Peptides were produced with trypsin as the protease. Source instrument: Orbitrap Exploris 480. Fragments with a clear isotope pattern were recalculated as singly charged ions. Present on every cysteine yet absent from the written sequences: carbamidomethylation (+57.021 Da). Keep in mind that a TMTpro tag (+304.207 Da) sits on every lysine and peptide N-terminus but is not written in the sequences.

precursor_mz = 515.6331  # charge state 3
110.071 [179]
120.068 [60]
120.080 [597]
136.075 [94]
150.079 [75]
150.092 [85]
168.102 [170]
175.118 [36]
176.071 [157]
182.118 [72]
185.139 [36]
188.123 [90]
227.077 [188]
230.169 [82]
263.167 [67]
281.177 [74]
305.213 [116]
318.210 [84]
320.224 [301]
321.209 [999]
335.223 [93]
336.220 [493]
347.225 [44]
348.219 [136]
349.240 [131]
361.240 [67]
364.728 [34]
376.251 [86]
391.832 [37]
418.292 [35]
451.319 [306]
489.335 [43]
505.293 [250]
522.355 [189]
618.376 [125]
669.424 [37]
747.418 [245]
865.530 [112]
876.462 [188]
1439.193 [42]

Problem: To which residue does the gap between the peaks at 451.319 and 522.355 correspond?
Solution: Gap: 71.036 | Match: alanine (A) | Residue mass: 71.037

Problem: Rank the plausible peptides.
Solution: AEIEEFAK
Confidence: 99%

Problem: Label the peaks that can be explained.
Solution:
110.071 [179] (unassigned)
120.068 [60] (unassigned)
120.080 [597] (imm(F))
136.075 [94] (unassigned)
150.079 [75] (unassigned)
150.092 [85] (unassigned)
168.102 [170] (unassigned)
175.118 [36] (unassigned)
176.071 [157] (unassigned)
182.118 [72] (unassigned)
185.139 [36] (unassigned)
188.123 [90] (unassigned)
227.077 [188] (unassigned)
230.169 [82] (unassigned)
263.167 [67] (unassigned)
281.177 [74] (unassigned)
305.213 [116] (intact tag)
318.210 [84] (unassigned)
320.224 [301] (unassigned)
321.209 [999] (unassigned)
335.223 [93] (unassigned)
336.220 [493] (unassigned)
347.225 [44] (unassigned)
348.219 [136] (unassigned)
349.240 [131] (unassigned)
361.240 [67] (unassigned)
364.728 [34] (unassigned)
376.251 [86] (b1)
391.832 [37] (unassigned)
418.292 [35] (unassigned)
451.319 [306] (y1)
489.335 [43] (unassigned)
505.293 [250] (b2)
522.355 [189] (y2)
618.376 [125] (b3)
669.424 [37] (y3)
747.418 [245] (b4)
865.530 [112] (unassigned)
876.462 [188] (b5)
1439.193 [42] (unassigned)

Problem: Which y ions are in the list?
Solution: y1, y2 and y3.